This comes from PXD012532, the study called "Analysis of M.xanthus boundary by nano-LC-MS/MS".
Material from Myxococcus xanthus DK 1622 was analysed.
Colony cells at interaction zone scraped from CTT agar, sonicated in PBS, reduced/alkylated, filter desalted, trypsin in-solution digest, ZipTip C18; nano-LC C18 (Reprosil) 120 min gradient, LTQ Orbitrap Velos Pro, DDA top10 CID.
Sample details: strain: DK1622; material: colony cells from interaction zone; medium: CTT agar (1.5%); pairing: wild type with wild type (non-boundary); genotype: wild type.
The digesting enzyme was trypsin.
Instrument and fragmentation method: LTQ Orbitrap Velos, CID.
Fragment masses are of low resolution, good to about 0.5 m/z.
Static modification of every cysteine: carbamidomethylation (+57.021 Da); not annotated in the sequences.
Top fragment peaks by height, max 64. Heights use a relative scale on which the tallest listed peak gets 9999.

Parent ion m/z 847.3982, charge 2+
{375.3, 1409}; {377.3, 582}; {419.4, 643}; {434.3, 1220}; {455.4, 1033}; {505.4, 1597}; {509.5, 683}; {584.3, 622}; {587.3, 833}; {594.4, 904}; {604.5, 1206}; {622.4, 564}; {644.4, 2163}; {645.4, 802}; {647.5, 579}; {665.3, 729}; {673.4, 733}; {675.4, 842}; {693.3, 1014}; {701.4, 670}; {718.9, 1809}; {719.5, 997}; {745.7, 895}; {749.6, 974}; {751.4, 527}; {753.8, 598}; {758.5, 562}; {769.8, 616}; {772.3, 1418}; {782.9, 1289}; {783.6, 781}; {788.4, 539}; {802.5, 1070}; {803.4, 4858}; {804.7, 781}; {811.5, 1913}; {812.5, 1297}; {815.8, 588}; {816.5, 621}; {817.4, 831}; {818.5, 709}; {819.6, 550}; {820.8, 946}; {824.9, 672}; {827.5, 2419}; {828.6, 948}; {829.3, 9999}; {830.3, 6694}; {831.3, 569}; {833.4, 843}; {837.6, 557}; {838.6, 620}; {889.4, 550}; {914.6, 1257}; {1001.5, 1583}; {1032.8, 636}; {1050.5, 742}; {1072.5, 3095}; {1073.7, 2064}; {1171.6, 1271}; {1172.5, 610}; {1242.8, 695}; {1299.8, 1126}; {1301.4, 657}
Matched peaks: 375.3 (y3 +AER), 587.3 (y5 +PD), 644.4 (y6 +G), 772.3 (y7 +Q), 1001.5 (y10 +SAA), 1072.5 (y11 +A), 1171.6 (y12 +V), 1242.8 (y13 +A), 1299.8 (y14 +G), 718.9 (y15++ +H), 782.9 (y16++ +Q), 622.4 (b6), 693.3 (b7 +A), 1050.5 (b11), 377.3 (b3-H2O), 434.3 (b4-H2O), 505.4 (b5-H2O), 604.5 (b6-H2O), 675.4 (b7-H2O), 833.4 (b9-H2O), 594.4 (a6), 665.3 (a7), 838.6 (parent-H2O++), 645.4 (y6 13C), 1073.7 (y11 13C), 1172.5 (y12 13C)
Top hit: EQHGAVASAAQGPDAER
Match confidence: high, 99%
Other contenders: nothing close
PTMs: none; Molecular formula: C68H108N24O27; Cleavages seen: 11 of 16; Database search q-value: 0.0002; Protein match: General secretion pathway protein L (MXAN_2504, Q1D9F0); Observed mass: 1692.782 Da